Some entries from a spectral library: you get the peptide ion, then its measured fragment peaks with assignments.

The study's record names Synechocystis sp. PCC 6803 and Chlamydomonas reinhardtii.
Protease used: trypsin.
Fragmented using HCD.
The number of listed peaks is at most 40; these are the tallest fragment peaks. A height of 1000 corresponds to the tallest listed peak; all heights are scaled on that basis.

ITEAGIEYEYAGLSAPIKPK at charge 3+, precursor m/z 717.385
mass=129.102, height=363 [y1-H2O]
mass=136.076, height=691 [Y immonium]
mass=142.122, height=249
mass=143.118, height=200
mass=183.148, height=113 [PI-CO internal]
mass=187.144, height=693 [a2]
mass=197.128, height=484 [b2-H2O]
mass=203.103, height=118 [TE-CO internal]
mass=211.144, height=158 [PI internal]
mass=215.138, height=416 [b2]
mass=226.270, height=1000
mass=226.286, height=212
mass=231.098, height=163 [TE internal]
mass=244.166, height=595 [y2]
mass=247.107, height=119
mass=265.118, height=158 [EY-CO internal]
mass=291.702, height=163 [y5++]
mass=293.112, height=221 [EY internal]
mass=325.186, height=166
mass=326.170, height=244 [b3-H2O]
mass=339.238, height=488 [PIK internal]
mass=359.154, height=118 [TEAG internal]
mass=372.260, height=252 [y3]
mass=454.229, height=120 [b5-H2O]
mass=582.396, height=675 [y5]
mass=653.431, height=203 [y6]
mass=740.465, height=567 [y7]
mass=783.410, height=116 [y14++]
mass=853.546, height=118 [y8]
mass=868.966, height=128
mass=903.984, height=178 [y17++]
mass=910.571, height=747 [y9]
mass=981.604, height=611 [y10]
mass=1006.470, height=133 [b9]
mass=1019.528, height=116
mass=1144.668, height=516 [y11]
mass=1273.710, height=300 [y12]
mass=1436.782, height=297 [y13]
mass=1565.816, height=210 [y14]
mass=1566.820, height=223 [y14 isotope]
Confidence in the match: almost certain